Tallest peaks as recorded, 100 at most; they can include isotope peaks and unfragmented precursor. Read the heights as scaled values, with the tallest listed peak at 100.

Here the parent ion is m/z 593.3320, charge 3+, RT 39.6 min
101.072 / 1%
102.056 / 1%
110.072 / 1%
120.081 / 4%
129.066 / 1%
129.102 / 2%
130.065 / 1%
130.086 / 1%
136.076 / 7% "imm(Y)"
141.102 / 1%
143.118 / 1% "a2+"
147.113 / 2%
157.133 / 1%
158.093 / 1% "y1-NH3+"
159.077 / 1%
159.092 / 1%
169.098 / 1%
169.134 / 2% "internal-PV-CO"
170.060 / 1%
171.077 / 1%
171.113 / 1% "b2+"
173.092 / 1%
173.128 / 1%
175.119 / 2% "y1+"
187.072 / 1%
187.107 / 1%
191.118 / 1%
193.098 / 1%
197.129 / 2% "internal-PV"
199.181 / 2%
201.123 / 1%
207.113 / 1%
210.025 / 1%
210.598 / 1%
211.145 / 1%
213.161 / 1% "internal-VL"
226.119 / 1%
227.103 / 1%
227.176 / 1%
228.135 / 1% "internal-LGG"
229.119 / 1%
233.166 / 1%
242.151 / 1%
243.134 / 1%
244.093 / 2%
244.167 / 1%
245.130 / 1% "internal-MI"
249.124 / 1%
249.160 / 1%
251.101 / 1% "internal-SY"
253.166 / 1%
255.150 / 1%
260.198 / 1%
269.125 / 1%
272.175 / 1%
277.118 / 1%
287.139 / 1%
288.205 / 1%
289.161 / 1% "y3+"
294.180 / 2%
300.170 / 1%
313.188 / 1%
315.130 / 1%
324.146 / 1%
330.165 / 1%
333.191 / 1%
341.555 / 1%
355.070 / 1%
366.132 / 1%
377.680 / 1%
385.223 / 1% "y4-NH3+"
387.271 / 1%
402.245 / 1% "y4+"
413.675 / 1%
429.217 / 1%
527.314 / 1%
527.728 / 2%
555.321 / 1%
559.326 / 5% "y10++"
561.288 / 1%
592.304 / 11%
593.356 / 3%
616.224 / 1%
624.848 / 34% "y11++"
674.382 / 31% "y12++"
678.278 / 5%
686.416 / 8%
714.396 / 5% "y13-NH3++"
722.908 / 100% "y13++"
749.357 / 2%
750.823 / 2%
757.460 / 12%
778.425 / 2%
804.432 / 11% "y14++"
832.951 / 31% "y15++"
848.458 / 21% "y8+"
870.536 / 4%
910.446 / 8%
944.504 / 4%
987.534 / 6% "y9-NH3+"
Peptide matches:
1) LGYPVMIRPSYVLGGR - confident
Theoretical neutral mass: 1776.9709 Da | Precursor mass error: +1.8 ppm | Cleavages seen: 10 of 15 | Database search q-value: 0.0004 | Observed mass: 1776.974 Da | Order not shown by the fragments: I7-R8, P9-V12

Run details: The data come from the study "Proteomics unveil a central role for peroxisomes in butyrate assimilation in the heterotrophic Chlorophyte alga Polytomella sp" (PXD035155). The sample was taken from Polytomella sp. SAG 198.80. Sample conditions: strain: SAG 198.80; material: cells; medium: HBP medium with butyrate (1 gC/L); time: exponential growth phase. Digestion of the proteins employed trypsin. Measured on Q Exactive HF.